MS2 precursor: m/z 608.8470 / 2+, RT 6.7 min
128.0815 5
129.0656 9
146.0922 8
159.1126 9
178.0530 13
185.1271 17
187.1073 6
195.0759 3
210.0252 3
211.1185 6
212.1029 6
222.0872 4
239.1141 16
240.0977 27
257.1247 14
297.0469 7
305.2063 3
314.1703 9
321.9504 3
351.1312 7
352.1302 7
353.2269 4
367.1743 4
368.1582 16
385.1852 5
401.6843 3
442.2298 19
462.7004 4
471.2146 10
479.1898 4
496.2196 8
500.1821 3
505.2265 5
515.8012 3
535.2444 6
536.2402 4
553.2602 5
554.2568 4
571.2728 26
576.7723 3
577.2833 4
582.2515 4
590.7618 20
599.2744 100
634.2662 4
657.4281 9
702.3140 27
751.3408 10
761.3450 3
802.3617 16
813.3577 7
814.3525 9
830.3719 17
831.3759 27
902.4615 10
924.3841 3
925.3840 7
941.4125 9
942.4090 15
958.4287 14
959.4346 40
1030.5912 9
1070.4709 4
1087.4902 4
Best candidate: unknown

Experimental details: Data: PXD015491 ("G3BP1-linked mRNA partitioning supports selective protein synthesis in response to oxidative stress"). The material is from Homo sapiens. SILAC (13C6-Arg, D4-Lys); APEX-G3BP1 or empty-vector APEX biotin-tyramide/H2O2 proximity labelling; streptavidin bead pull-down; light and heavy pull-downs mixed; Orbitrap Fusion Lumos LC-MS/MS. For digestion, trypsin was used. MS instrument: Orbitrap Fusion Lumos | fragmentation: HCD.